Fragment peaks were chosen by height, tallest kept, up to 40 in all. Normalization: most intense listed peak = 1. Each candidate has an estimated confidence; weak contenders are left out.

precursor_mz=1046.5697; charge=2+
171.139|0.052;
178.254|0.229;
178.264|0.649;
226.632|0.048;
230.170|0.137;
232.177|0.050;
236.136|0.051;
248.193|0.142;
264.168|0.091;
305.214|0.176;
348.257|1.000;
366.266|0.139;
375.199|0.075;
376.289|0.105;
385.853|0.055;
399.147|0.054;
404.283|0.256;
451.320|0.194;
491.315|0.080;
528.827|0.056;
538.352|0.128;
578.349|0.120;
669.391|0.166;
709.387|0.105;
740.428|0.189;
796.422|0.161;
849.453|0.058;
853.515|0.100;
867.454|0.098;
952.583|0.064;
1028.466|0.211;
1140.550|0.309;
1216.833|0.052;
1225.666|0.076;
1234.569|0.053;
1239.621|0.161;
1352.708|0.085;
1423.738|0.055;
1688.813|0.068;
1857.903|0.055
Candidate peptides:
* [+304.2071]-VSSMSASADVLAMSK[+304.2071] [very high]
Formula: C76[13C]14H156N18[15N]4O29S2; Bond coverage: 12 of 14; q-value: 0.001; Specificity: one end was not made by the enzyme
Labelled peaks: 305.21 tag ion, 376.29 a1, 404.28 b1, 451.32 y1, 491.32 b2, 538.35 y2, 578.35 b3, 669.39 y3, 709.39 b4, 740.43 y4, 796.42 b5, 849.45 b6-H2O, 853.52 y5, 867.45 b6, 952.58 y6, 1140.55 b9, 1239.62 b10, 1352.71 b11, 1423.74 b12

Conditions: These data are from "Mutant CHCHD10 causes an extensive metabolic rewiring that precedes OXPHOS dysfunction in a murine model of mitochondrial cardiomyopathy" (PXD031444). The biological material was derived from Mus musculus. Conditions of this sample: material: heart. Digestion of the proteins employed trypsin. For these measurements the instrument was Orbitrap Fusion Lumos and fragmentation was done by HCD.